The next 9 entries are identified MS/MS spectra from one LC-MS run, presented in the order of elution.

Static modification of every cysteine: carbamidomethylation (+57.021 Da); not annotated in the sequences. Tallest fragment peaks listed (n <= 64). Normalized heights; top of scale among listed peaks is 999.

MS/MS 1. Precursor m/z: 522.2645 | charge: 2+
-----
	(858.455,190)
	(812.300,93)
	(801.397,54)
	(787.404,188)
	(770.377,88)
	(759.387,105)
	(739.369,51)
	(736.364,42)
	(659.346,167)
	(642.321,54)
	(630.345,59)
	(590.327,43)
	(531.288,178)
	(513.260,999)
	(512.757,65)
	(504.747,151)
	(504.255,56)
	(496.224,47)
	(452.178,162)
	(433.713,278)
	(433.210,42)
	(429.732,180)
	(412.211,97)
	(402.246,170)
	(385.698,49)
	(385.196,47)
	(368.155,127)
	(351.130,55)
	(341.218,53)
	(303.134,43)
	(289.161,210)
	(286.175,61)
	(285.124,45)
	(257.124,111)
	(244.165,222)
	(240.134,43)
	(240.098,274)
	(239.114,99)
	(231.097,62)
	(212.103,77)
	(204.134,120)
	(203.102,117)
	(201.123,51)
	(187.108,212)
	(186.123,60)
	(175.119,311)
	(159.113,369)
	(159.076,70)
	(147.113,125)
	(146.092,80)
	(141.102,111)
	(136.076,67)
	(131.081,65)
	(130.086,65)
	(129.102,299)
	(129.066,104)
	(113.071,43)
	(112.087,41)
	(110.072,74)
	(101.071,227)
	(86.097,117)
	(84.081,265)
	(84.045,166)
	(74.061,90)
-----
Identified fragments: y1 +R (175.119) | y2 +N (289.161) | y3 +L (402.246) | y4 +E (531.288) | y5 +Q (659.346) | y6 +Q (787.404) | b2 +QQ (257.124) | y5-NH3 (642.321) | y6-NH3 (770.377) | y6-H2O^2+ (385.196) | b2-H2O (239.114) | b2-NH3 (240.098) | b3-NH3 (368.155) | a1 (101.071) | p-H2O^2+ (513.260) | imm. E-H2O (84.045) | imm. L/I (86.097) | imm. R-NH3 (112.087)
Proposed peptide: QQQQELNR
Est. probability: 99%
Formula: C41H70N16O16
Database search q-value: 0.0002
Residues the ladder does not order: none

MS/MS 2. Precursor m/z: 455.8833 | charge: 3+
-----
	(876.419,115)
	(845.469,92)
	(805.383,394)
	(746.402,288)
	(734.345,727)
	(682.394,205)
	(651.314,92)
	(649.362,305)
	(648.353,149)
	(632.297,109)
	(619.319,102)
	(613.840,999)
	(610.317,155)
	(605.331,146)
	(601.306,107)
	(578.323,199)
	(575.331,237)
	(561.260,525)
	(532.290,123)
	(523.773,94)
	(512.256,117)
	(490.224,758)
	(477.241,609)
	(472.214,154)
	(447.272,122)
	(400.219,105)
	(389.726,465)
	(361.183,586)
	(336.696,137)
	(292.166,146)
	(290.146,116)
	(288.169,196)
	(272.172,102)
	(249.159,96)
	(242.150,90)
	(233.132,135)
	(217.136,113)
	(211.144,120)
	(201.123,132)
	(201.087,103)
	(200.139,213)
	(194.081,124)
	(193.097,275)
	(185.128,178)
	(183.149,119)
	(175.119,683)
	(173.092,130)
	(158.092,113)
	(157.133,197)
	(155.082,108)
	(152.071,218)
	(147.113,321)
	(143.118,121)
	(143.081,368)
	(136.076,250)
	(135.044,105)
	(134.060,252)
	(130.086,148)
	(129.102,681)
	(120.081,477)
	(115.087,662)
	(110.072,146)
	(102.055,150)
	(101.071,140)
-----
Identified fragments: y1 +R (175.119) | y2 +D (290.146) | y3 +A (361.183) | y4 +E (490.224) | y5 +A (561.260) | y6 +A (632.297) | b4 (532.290) | b5 +S (619.319) | b6 +D (734.345) | b7 +A (805.383) | b8 +A (876.419) | y1-NH3 (158.092) | y4-H2O (472.214) | b2-NH3^2+ (120.081) | b5-H2O (601.306) | imm. E (102.055)
Proposed peptide: VREFSDAAEADR
Est. probability: 99%
Formula: C56H88N18O22
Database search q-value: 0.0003
Residues the ladder does not order: V1-F4

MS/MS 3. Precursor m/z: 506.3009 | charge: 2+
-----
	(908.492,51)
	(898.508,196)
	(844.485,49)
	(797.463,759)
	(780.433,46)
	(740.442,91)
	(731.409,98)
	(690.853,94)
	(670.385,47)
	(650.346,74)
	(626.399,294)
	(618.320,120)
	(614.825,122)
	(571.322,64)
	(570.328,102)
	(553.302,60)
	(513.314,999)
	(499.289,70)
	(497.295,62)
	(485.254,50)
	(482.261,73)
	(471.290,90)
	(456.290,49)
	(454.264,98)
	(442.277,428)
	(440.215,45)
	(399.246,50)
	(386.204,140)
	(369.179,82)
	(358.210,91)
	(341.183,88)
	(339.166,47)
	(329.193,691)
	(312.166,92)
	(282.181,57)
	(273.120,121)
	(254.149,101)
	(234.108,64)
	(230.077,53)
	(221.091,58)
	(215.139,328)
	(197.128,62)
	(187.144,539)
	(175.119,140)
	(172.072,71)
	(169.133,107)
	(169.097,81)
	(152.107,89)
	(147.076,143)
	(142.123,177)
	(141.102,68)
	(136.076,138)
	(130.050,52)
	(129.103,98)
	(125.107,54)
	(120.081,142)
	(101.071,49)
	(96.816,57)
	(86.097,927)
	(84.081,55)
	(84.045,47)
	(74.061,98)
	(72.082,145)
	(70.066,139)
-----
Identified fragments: y1 +R (175.119) | y3 +PG (329.193) | y4 +L (442.277) | y5 +A (513.314) | y6 +L (626.399) | y7 +N (740.442) | y8 +G (797.463) | y9 +T (898.508) | b2 +LT (215.139) | b4 +GN (386.204) | b5 +L (499.289) | b6 +A (570.328) | y3-NH3 (312.166) | y8-NH3 (780.433) | b2-H2O (197.128) | b3-H2O (254.149) | b4-NH3 (369.179) | b5-NH3 (482.261) | b6-NH3 (553.302) | a2 (187.144) | a4 (358.210) | a5 (471.290) | p-H2O^2+ (497.295) | int(GN) (172.072) | int(TGN) (273.120) | int(ALP) (282.181) | imm. P (70.066) | imm. T (74.061) | imm. L/I (86.097)
Proposed peptide: LTGNLALPGR
Est. probability: 99%
Formula: C44H78N14O13
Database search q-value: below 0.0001
Residues the ladder does not order: P8-G9

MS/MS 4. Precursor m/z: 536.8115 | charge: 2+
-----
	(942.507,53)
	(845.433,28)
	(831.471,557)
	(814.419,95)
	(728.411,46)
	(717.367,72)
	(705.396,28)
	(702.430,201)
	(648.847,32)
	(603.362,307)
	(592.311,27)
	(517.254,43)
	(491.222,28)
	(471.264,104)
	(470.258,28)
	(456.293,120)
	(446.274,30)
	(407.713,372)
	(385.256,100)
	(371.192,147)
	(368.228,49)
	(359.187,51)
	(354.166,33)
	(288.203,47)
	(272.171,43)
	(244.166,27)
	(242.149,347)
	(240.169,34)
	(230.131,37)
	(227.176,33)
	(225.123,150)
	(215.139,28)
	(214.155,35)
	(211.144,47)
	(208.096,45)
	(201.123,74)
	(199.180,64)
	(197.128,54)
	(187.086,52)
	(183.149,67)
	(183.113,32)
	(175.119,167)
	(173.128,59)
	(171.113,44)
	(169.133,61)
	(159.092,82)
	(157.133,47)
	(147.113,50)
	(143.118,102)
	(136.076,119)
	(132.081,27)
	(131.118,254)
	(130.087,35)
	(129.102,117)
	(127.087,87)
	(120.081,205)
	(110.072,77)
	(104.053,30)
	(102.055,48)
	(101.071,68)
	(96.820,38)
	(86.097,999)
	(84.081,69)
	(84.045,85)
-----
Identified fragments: y1 +R (175.119) | y2 +L (288.203) | y3 +P (385.256) | y4 +A (456.293) | y5 +F (603.362) | y6 +V (702.430) | y7 +E (831.471) | b2 +LQ (242.149) | b3 +E (371.192) | b4 +V (470.258) | y3-NH3 (368.228) | y8-NH3 (942.507) | y8-H2O^2+ (471.264) | b2-NH3 (225.123) | b3-NH3 (354.166) | a2 (214.155) | int(PL-CO) (183.149) | int(PL) (211.144) | imm. E-H2O (84.045) | imm. L/I (86.097) | imm. Q (101.071) | imm. E (102.055) | imm. F (120.081)
Proposed peptide: LQEVFAPLR
Est. probability: 99%
Formula: C50H81N13O13
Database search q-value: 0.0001
Residues the ladder does not order: L1-Q2

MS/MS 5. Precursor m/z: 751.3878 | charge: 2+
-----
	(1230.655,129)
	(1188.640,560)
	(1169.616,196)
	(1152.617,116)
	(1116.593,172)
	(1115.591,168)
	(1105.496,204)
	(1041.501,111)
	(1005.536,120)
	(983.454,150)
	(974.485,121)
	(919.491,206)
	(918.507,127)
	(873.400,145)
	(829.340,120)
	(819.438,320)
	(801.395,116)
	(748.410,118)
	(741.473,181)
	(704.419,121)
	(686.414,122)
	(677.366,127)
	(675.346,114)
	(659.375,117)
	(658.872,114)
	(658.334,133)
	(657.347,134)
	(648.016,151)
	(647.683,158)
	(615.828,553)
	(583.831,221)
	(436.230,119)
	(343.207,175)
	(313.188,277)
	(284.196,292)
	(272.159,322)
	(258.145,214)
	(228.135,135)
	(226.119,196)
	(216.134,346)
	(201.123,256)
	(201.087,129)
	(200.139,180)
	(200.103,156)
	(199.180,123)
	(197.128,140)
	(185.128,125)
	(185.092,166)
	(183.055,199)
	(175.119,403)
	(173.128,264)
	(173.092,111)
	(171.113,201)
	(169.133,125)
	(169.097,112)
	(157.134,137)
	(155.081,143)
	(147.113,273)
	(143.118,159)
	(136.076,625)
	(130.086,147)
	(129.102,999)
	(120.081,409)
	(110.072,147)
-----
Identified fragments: y1 +R (175.119) | y9 (1105.496) | b2 +LG (171.113) | b3 +L (284.196) | y9-CH4SO (1041.501) | a2 (143.118) | imm. Y (136.076)
Proposed peptide: LGLIYLDTGAM[+15.9949]YR
Est. probability: 90%
Formula: C68H108N16O20S
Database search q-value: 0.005
Residues the ladder does not order: L1-G2, Y5-Y12

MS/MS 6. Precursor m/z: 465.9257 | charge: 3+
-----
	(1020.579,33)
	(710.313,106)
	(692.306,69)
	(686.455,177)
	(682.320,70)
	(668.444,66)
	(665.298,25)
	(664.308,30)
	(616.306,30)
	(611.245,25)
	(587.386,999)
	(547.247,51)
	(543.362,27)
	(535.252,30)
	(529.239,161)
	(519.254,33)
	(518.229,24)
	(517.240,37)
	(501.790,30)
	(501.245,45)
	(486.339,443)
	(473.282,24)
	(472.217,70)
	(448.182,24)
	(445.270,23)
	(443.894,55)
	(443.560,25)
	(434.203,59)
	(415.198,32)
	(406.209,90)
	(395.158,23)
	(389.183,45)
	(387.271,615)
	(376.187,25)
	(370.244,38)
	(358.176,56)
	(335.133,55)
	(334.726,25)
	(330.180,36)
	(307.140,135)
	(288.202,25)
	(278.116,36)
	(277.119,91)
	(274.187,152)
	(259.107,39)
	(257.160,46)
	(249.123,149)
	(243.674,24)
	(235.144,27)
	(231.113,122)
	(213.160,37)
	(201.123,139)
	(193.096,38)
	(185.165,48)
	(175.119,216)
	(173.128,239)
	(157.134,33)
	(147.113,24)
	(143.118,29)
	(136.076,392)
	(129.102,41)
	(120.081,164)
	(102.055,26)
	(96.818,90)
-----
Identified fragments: y1 +R (175.119) | y2 +V (274.187) | y3 +L (387.271) | y4 +V (486.339) | y4^2+ (243.674) | y5 +T (587.386) | y6 +V (686.455) | y10 (1020.579) | b2 +EF (277.119) | b3 +V (376.187) | b6 +GGG (547.247) | b7 +Y (710.313) | y2-NH3 (257.160) | y3-NH3 (370.244) | y6-H2O (668.444) | y6-H2O^2+ (334.726) | y9-H2O^2+ (473.282) | y10-H2O^2+ (501.790) | b2-H2O (259.107) | b3-H2O (358.176) | b4-H2O (415.198) | b5-H2O (472.217) | b6-H2O (529.239) | b7-H2O (692.306) | a1 (102.055) | a2 (249.123) | a6 (519.254) | a7 (682.320) | int(VT-CO) (173.128) | int(VL-CO) (185.165) | int(VT) (201.123) | int(VL) (213.160) | int(GGGY) (335.133) | imm. F (120.081) | imm. Y (136.076)
Proposed peptide: EFVGGGYVTVLVR
Est. probability: 99%
Formula: C65H102N16O18
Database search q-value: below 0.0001
Residues the ladder does not order: E1-F2

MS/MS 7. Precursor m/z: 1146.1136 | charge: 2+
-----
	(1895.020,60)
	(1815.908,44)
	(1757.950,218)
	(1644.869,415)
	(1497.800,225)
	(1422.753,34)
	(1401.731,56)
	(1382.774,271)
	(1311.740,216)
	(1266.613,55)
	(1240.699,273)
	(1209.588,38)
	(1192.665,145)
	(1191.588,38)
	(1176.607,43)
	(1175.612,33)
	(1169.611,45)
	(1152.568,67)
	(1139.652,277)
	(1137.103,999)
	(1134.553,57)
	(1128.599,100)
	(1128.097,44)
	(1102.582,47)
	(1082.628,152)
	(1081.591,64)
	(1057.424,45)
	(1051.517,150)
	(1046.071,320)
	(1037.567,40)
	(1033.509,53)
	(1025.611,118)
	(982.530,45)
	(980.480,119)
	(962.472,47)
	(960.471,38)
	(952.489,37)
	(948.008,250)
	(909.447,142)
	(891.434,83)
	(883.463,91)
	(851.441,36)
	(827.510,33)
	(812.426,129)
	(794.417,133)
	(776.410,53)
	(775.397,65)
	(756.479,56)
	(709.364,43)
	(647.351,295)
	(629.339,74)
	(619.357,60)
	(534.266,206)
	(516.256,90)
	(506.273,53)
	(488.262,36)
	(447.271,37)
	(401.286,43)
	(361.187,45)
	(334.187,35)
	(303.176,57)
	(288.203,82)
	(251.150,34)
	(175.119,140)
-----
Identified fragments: y1 +R (175.119) | y2 +L (288.203) | y3 +I (401.286) | y6 +NQL (756.479) | y7 +A (827.510) | y9 +PT (1025.611) | y10 +G (1082.628) | y11 +G (1139.652) | y12 +T (1240.699) | y13 +A (1311.740) | y14 +A (1382.774) | y15 +D (1497.800) | y16 +F (1644.869) | y17 +L (1757.950) | y18 +H (1895.020) | y18^2+ (948.008) | y20^2+ +PV (1046.071) | y21^2+ +A (1081.591) | b5 (534.266) | b6 +L (647.351) | b7 +F (794.417) | b8 +D (909.447) | b9 +A (980.480) | b10 +A (1051.517) | b11 +T (1152.568) | b12 +G (1209.588) | b13 +G (1266.613) | b5-H2O (516.256) | b6-H2O (629.339) | b7-H2O (776.410) | b8-H2O (891.434) | b9-H2O (962.472) | b10-H2O (1033.509) | b11-H2O (1134.553) | b12-H2O (1191.588) | a5 (506.273) | a6 (619.357) | a9 (952.489) | p-H2O^2+ (1137.103) | int(HL) (251.150) | int(PVH) (334.187) | int(PVHL) (447.271) | int(PVHLFD) (709.364)
Proposed peptide: EAPVHLFDAATGGPTANQLILR
Est. probability: 99%
Formula: C102H163N29O31
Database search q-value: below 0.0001
Residues the ladder does not order: P3-V4, P14-T15, N17-L19

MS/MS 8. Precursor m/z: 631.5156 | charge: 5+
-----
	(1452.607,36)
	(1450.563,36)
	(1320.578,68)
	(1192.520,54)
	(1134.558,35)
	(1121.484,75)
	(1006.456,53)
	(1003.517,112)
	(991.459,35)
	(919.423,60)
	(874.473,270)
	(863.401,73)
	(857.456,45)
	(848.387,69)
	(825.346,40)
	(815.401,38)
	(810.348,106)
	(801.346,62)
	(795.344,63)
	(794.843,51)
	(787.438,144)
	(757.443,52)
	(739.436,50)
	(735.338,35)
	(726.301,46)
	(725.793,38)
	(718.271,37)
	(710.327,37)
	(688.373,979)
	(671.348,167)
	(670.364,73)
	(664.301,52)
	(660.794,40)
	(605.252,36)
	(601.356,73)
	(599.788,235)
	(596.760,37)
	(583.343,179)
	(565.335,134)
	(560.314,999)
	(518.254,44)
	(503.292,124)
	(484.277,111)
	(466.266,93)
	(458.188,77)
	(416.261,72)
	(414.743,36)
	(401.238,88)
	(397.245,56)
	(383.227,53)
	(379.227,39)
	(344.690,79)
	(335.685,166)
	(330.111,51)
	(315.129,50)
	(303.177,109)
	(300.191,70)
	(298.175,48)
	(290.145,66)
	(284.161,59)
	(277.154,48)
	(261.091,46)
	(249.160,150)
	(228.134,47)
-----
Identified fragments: y2 +QR (303.177) | y3 +I (416.261) | y4 +S (503.292) | y5 +G (560.314) | y6 +Q (688.373) | y6^2+ (344.690) | y7 +V (787.438) | y8 +S (874.473) | y9 +E (1003.517) | y10 +M (1134.558) | b3 +SVI (300.191) | b4 +T (401.238) | b6 +TV (601.356) | b8 +VG (757.443) | y6-H2O (670.364) | y6-NH3 (671.348) | y6-H2O^2+ (335.685) | b4-H2O (383.227) | b5-H2O (484.277) | b6-H2O (583.343) | b8-H2O (739.436) | int(VQ) (228.134) | int(ME) (261.091) | int(GAAD) (315.129) | int(PSASD) (458.188)
Proposed peptide: SVITTVVGAADSASRFPSASDMESVQGSIQR
Est. probability: 90%
Formula: C131H217N39O49S
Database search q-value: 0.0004
Residues the ladder does not order: S1-I3, T5-V6, V7-G8, A9-D21, Q30-R31

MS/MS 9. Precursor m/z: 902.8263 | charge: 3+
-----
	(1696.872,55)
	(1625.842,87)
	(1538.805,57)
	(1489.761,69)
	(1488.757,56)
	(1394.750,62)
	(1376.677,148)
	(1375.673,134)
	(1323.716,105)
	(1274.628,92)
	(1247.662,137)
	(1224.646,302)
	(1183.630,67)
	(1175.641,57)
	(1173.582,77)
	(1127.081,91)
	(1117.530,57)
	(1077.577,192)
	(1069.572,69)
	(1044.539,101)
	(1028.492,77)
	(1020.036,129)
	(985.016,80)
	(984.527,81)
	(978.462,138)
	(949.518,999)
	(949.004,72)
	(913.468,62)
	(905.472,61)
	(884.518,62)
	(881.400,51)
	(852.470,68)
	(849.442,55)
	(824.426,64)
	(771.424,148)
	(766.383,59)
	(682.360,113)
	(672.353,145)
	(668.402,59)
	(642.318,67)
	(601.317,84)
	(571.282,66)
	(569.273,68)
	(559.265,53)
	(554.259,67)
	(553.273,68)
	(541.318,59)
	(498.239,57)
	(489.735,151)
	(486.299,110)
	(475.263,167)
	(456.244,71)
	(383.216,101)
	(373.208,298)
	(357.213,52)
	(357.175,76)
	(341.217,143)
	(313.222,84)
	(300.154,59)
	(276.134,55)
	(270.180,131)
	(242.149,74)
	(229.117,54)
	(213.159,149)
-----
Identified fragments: y3 +AHR (383.216) | y4 +D (498.239) | y5 +A (569.273) | y6 +L (682.360) | y8 +GL (852.470) | y9 +P (949.518) | y9^2+ (475.263) | y10 +Q (1077.577) | y11 +F (1224.646) | y12 +V (1323.716) | y13 +A (1394.750) | y15 +GS (1538.805) | y16 +S (1625.842) | y17 +A (1696.872) | y19^2+ +SL (949.004) | y20^2+ +A (984.527) | y21^2+ +A (1020.036) | y22^2+ +V (1069.572) | y23^2+ +D (1127.081) | y24^2+ +L (1183.630) | y26^2+ +GA (1247.662) | b2 +LV (213.159) | b3 +G (270.180) | b4 +A (341.217) | b7 +LDV (668.402) | y5-H2O^2+ (276.134) | a4 (313.222) | int(LD) (229.117) | int(GAL) (242.149) | int(ALD) (300.154) | int(GALD) (357.175)
Proposed peptide: LVGALDVAASLASGSAVFQPGLLADAHR
Est. probability: 99%
Formula: C120H196N34O37
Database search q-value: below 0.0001
Residues the ladder does not order: L1-V2, S10-L11, G14-S15, G21-L22, A26-R28

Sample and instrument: Recorded for this sample: organism: Synechococcus; treatment: uninfected. The protein sample was treated with trypsin for digestion. Instrument and fragmentation method: Q Exactive, HCD.